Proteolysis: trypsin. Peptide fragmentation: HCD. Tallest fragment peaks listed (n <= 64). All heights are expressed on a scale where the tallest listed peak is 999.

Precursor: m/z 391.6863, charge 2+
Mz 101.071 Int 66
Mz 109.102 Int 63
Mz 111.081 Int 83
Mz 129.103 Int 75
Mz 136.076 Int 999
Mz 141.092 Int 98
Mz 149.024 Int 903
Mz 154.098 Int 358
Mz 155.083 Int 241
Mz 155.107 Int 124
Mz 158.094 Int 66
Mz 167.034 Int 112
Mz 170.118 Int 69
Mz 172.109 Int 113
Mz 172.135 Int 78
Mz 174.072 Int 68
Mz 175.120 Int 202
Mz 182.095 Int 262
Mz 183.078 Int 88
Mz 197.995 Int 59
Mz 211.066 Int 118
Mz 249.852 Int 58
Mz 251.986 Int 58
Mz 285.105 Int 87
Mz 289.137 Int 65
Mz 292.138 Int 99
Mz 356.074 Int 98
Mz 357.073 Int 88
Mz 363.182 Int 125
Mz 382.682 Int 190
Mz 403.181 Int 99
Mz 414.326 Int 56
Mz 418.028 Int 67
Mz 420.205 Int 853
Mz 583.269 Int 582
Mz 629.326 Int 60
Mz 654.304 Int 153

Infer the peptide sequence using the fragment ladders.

Precursor (2+) at m/z 391.6863: neutral mass 781.358 Da.

From a start of water plus a proton (19.018), the y ions read from the C-terminal end:
y1 175.120: +156.102 = R
y3 363.182: +188.062 = possibly G + M, or S + T
y4 420.205: +57.023 = G
y5 583.269: +163.064 = Y
y6 654.304: +71.035 = A
Final y -> MH+: 128.06 = Q

Partial sequence: QAYG<gap 188.062>R.

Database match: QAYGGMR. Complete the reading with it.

188.062 = GM (calculated 188.062)
Calculated mass 781.354 Da; observed 781.358 Da.

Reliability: 99%
Peaks accounted for: a1 = 101.071, imm Y = 136.076, y1-NH3 = 158.094, a2 = 172.109, y1 = 175.120, b2-H2O = 182.095, b2-NH3 = 183.078, y2-NH3 = 289.137, y5++ = 292.138, y3 = 363.182, parent-H2O++ = 382.682, y4-NH3 = 403.181, y4 = 420.205, y5 = 583.269, y6 = 654.304